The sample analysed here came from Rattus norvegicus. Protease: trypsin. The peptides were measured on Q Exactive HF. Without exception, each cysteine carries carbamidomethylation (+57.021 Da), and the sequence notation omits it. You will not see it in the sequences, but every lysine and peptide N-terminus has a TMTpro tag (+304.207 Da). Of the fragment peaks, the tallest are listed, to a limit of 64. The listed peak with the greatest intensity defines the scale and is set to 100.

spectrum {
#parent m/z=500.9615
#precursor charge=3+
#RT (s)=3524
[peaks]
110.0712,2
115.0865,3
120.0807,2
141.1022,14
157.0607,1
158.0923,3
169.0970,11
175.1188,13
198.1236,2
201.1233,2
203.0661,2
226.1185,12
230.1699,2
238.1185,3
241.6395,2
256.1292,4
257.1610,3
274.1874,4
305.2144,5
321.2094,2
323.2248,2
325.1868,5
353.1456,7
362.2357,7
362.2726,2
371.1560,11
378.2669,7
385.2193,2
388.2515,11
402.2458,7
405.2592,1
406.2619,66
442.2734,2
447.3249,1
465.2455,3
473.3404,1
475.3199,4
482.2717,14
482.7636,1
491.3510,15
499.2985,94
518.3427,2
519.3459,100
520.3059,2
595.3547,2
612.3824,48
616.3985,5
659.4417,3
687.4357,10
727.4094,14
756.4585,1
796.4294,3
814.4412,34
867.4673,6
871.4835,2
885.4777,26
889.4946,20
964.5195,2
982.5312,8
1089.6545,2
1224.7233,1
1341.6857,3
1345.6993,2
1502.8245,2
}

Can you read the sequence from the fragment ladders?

The precursor is at m/z 500.9615, its charge is 3+, and its neutral mass is 1499.863 Da.

y series from the C-terminal end, starting value H2O + H+ (19.018):
y1 175.1188: +156.1010 = R
y2 274.1874: +99.0686 = V
y3 402.2458: +128.0584 = Q
y4 499.2985: +97.0527 = P
y5 612.3824: +113.0839 = L/I
y6 727.4094: +115.0270 = D
y7 814.4412: +87.0318 = S
y8 885.4777: +71.0365 = A
y9 982.5312: +97.0535 = P
How far from the last y ion to MH+? 518.34 = tentatively L/I + T, after taking off the terminal +304.21, order unknown

Here is the b series, read from the N-terminus and starting from a proton (1.007):
b1 406.2619: +405.2546 = T with the terminal +304.21
b2 519.3459: +113.0840 = L/I
b3 616.3985: +97.0526 = P
b4 687.4357: +71.0372 = A
b6 889.4946: +202.0589 = tentatively A + M, or D + S, order unknown

For the matched peptide, TIPASDLPQVR, the calculated mass is 1499.863 Da. Caveat: nothing in these steps tells L from I.

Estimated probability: 0.99
What each peak is: 519.3459: b(2), 499.2985: y(4), 406.2619: b(1), 612.3824: y(5), 814.4412: y(7), 885.4777: y(8), 889.4946: b(6), 491.3510: a(2), 727.4094: y(6), 141.1022: internal PA-CO, 482.2717: y(4)-NH3, 175.1188: y(1), 226.1185: internal PQ, 169.0970: internal PA, 371.1560: internal PASD, 687.4357: b(4), 982.5312: y(9), 402.2458: y(3), 378.2669: a(1), 867.4673: y(8)-H2O, 616.3985: b(3), 305.2144: tag ion, 325.1868: internal PQV, 256.1292: internal PAS, 274.1874: y(2), 238.1185: internal PAS-H2O, 158.0923: y(1)-NH3, 659.4417: a(4), 796.4294: y(7)-H2O, 257.1610: y(2)-NH3, 385.2193: y(3)-NH3, 964.5195: y(9)-H2O, 198.1236: internal PQ-CO, 595.3547: y(5)-NH3, 203.0661: internal SD, 871.4835: b(6)-H2O, 241.6395: y(4)-NH3(2+), 756.4585: b(5)-H2O, 482.7636: y(9)-H2O(2+)